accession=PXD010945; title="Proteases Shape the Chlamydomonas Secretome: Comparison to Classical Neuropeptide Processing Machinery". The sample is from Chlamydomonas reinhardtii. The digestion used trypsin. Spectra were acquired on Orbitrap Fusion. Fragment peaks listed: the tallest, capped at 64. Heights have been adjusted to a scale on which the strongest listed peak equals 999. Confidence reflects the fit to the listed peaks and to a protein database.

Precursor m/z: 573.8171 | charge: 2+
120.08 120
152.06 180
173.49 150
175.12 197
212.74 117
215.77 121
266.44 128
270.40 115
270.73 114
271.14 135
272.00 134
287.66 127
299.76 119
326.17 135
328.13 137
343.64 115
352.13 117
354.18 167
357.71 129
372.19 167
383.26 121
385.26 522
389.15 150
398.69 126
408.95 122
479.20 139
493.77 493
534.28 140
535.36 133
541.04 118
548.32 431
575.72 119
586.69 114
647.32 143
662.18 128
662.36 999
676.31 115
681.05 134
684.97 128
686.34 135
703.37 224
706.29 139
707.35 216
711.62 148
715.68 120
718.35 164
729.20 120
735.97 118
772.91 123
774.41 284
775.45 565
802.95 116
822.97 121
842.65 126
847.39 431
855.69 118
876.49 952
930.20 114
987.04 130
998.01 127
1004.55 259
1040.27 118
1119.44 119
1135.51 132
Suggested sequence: AAQTLNYPLR (99%)
Formula: C51H83N15O15
Calculated mass: 1145.6193 Da
Mass error: +0.3 ppm
Share of listed intensity explained: 40%
Neutral mass: 1145.620 Da
Order not shown by the fragments: P8-L9
Explained peaks: 662.36 = y5; 876.49 = y7; 775.45 = y6; 385.26 = y3; 493.77 = y8-18^2; 548.32 = y4; 1004.55 = y8; 175.12 = y1; 354.18 = b4-18; 372.19 = b4; 271.14 = b3